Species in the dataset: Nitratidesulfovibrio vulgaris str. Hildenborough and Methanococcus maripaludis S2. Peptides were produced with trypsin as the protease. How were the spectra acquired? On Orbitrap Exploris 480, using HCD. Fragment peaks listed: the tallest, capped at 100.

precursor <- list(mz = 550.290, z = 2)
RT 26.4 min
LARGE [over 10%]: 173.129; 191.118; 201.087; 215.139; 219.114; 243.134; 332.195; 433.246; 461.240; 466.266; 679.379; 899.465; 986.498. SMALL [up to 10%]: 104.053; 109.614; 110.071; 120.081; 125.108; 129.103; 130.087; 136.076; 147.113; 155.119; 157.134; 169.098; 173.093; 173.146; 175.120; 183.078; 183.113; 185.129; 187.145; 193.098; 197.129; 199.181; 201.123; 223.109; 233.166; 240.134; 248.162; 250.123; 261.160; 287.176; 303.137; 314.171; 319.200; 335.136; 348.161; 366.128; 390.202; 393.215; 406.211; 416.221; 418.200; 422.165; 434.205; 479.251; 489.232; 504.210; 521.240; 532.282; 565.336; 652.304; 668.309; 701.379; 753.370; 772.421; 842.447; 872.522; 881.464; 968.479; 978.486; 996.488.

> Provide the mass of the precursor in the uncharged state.
Taking the proton mass 1.00728 off the m/z and then multiplying by 2 gives 1098.565 Da.

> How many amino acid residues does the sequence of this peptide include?
Residue count: 10.

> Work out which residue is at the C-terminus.
Lysine (K)

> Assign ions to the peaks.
[(147.113, "y1 +K"), (248.162, "y2 +T"), (319.200, "y3 +A"), (466.266, "y4 +F"), (565.336, "y5 +V"), (679.379, "y6 +N"), (842.447, "y7 +Y"), (899.465, "y8 +G"), (986.498, "y9 +S"), (201.123, "b2 +LS"), (129.103, "y1-18"), (130.087, "y1-17"), (881.464, "y8-18"), (968.479, "y9-18"), (183.113, "b2-18"), (240.134, "b3-18"), (173.129, "a2"), (335.136, "internal GYN"), (434.205, "internal GYNV"), (120.081, "imm F"), (136.076, "imm Y")]

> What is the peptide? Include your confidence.
LSGYNVFATK (confidence 90%)

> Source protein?
2-oxoglutarate synthase subunit KorA (MMP0306, Q6M0G5, Methanococcus maripaludis), residues 32 to 41.

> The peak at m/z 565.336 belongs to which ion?
At m/z 565.336: y5, corresponding to the last 5 residues (VFATK), charge 1+.

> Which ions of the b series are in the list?
b2.